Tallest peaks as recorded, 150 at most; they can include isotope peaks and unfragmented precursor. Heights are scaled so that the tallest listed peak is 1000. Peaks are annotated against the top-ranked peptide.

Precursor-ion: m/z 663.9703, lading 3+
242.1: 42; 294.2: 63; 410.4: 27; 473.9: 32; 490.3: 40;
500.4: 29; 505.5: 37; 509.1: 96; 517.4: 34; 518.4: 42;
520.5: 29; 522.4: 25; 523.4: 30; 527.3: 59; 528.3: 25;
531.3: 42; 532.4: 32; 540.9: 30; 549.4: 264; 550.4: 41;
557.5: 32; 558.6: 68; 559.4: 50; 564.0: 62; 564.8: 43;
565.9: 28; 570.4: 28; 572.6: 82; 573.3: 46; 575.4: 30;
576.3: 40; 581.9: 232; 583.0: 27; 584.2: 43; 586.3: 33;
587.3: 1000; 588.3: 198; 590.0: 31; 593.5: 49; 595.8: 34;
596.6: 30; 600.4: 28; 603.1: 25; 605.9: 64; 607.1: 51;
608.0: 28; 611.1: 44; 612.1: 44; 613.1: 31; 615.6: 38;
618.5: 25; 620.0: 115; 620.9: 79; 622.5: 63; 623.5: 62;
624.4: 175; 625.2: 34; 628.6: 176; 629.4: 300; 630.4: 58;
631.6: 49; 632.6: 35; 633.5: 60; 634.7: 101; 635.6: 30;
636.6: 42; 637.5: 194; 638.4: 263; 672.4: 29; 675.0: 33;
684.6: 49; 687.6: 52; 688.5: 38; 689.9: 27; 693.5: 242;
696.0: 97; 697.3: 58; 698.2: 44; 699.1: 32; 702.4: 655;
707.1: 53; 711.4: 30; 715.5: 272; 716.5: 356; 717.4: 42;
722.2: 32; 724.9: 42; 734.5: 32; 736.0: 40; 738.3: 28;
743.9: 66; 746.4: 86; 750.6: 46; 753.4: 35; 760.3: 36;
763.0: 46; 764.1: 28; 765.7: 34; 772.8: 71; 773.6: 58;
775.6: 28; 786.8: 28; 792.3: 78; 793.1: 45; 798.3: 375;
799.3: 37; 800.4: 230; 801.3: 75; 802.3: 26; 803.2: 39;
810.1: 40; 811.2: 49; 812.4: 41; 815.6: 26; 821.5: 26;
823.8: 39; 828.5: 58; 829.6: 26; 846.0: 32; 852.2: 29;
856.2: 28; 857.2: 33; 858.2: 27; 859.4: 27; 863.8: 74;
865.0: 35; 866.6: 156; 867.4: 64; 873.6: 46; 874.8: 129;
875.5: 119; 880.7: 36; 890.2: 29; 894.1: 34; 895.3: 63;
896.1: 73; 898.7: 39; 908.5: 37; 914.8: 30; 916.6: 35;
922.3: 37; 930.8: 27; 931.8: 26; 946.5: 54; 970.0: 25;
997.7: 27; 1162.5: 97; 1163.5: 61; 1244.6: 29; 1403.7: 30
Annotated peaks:
mz,ion
490.3,y4
587.3,y5 +P
828.5,y7 +LQ
946.5,b8
1162.5,b10 +SE
581.9,b10++
638.4,b11++ +L
1403.7,b12 +Q
702.4,b12++
693.5,b12-H2O++
629.4,b11-H2O++ or y16-H2O+++
715.5,y6 or y12++
588.3,y5 isotope
829.6,y7 isotope
1163.5,b10 isotope
Best match: SAEC(cam)LHM(ox)TSELQPSLDR [almost certain]
Chemical formula: C80H132N24O31S2; Matched intensity: 32%; Species: Mus musculus

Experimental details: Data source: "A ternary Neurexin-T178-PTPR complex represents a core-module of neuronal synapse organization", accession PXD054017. The study covers Mus musculus and Rattus norvegicus. Digest: trypsin. The fragments were produced by CID. Low-resolution MS/MS; allow 0.5 m/z on fragment masses.